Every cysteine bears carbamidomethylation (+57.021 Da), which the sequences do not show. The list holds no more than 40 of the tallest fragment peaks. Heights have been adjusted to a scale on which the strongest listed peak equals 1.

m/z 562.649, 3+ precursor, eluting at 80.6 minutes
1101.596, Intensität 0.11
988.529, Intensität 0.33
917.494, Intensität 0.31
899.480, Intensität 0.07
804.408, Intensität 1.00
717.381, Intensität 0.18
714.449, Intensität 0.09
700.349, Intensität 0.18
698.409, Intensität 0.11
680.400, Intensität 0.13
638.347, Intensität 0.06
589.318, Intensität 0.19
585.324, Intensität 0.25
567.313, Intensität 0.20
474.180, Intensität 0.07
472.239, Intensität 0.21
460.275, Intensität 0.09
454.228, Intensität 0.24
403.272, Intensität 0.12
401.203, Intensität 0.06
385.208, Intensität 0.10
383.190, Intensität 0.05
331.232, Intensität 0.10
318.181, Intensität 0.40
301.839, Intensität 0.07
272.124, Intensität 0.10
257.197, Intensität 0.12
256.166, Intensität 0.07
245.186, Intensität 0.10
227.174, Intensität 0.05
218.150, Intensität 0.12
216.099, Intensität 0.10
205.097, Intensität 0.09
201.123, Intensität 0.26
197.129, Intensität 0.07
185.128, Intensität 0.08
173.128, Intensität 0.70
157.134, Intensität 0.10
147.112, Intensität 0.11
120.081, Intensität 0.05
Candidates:
* TVEAAILALSQEELAK (99%)
Modified residues: none | Chemical formula: C74H128N18O26 | Theoretical neutral mass: 1684.9247 Da | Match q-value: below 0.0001 | Taxon: Sordaria macrospora | Observed mass: 1684.925 Da | Residues the ladder does not order: T1-V2, E3-A4
Assigned peaks: y7 804.408, a2 173.128, y9 988.529, y8 917.494, b2 201.123, b6 585.324, b5-H2O 454.228, b5 472.239, b6-H2O 567.313, y5 589.318, y6 717.381, y6-NH3 700.349, b7-H2O 680.400, y2 218.150, y1 147.112, b7 698.409, int. SQ 216.099, y3 331.232, int. EAA 272.124, int. AI-CO 157.134, int. EAAI 385.208, y4 460.275, int. AI 185.128, int. AAI 256.166, int. SQEE 474.180, y8-H2O 899.480, b4 401.203, b4-H2O 383.190, int. IL 227.174

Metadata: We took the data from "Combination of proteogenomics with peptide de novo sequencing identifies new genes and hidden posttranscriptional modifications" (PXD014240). Sample from Sordaria macrospora. Proteins were digested with trypsin.